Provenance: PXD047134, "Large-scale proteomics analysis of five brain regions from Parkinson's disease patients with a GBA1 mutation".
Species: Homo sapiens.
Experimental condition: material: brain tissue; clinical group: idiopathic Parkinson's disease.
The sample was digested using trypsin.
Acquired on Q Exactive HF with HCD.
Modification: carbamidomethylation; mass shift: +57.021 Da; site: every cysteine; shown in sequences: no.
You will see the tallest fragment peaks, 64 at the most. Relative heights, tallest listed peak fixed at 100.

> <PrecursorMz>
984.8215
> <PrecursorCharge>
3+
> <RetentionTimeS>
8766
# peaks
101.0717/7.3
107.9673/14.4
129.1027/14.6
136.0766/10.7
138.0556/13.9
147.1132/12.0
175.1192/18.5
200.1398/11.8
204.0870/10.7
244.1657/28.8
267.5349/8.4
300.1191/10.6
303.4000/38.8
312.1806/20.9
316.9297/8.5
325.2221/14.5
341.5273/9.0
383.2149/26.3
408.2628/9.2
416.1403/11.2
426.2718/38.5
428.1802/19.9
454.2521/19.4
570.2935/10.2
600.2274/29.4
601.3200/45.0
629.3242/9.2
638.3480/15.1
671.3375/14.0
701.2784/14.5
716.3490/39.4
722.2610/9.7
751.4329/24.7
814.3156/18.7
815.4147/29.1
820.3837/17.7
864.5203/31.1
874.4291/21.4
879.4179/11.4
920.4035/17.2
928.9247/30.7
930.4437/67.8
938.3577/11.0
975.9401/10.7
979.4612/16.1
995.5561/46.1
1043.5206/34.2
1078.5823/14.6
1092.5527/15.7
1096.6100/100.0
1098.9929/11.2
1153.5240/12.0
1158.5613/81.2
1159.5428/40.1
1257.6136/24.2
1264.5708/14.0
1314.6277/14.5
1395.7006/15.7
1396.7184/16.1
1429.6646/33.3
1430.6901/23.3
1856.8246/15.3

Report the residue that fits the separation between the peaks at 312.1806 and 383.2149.
Spacing 71.0343 -> alanine (A), residue mass 71.0371.

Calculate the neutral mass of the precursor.
With 1.00728 as the proton mass, (m/z − 1.00728) × 3 = 2951.443 Da.

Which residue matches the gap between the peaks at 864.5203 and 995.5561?
The residue mass of methionine (M) is 131.0405, which matches the gap of 131.0358.

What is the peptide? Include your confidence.
KPVTPDLLMTPSDQGDVDLDVDFAAHR
Confidence: 0.99

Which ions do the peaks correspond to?
1096.61: b10, 1158.56: y10, 930.44: y8, 995.56: b9, 601.32: y5, 716.35: y6, 426.27: b4, 1043.52: y9, 1429.66: y13, 864.52: b8, 928.92: y17^2+, 600.23: int(PSDQGD), 815.41: y7, 383.21: y3, 751.43: b7, 1257.61: y11, 312.18: y2, 428.18: int(PSDQ), 454.25: y4, 175.12: y1, 920.40: y17-17^2+, 979.46: y18^2+, 1395.70: b13, 1856.82: y17, 638.35: b6, 1078.58: b10-18, 325.22: b3, 1314.63: y24^2+, 416.14: int(DQGD), 300.12: int(PSD), 570.29: int(PDLLM), 408.26: b4-18, 629.32: y11^2+, 101.07: imm Q

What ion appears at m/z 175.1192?
The peak at m/z 175.1192 is the ion y1, which here means the last residue (R), charge 1+.

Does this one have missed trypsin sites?
No missed sites.